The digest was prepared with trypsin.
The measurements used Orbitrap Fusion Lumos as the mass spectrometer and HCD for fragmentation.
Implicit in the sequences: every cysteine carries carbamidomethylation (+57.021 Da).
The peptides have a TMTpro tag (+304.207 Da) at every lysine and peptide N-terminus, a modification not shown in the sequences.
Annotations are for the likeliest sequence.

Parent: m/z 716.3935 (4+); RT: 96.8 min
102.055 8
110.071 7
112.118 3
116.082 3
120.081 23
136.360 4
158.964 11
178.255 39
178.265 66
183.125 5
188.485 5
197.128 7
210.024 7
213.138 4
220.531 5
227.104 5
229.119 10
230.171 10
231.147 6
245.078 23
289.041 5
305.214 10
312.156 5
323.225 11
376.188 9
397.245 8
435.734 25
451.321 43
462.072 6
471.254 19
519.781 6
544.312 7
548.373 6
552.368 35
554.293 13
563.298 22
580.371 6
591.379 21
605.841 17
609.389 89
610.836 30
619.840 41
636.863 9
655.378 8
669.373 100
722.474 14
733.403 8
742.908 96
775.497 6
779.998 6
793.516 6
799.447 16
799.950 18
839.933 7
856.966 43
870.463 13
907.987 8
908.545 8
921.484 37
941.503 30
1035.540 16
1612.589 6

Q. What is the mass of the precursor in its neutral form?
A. 2861.545 Da. Working: subtract the proton mass 1.00728 from the m/z, then multiply by 4.

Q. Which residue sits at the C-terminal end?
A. Lysine [K].

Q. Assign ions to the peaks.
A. 102.055 = imm(E); 110.071 = imm(H); 120.081 = imm(F); 229.119 = internal ID; 245.078 = internal DE; 305.214 = cleaved tag; 376.188 = internal FID; 397.245 = internal PSIV; 435.734 = b5++; 451.321 = y1+; 471.254 = b6++; 519.781 = b7++; 544.312 = internal PSIVF; 552.368 = y2+; 554.293 = b8-H2O++; 563.298 = b8++; 591.379 = y3-H2O+; 609.389 = y3+; 610.836 = b9-H2O++; 619.840 = b9++; 669.373 = b10++; 722.474 = y4+; 733.403 = b4+; 742.908 = b11++; 775.497 = y5-H2O+; 793.516 = y5+; 799.447 = b12++; 799.950 = b12++ isotope; 856.966 = b13++; 870.463 = b5+; 908.545 = y6+; 921.484 = b14++; 941.503 = b6+; 1035.540 = b16++

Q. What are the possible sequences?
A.
#1 VAEEHAPSIVFIDEIDAIGTK (0.90)

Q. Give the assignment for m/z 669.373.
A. m/z 669.373 represents b10++, namely the first 10 residues (VAEEHAPSIV), charge 2+.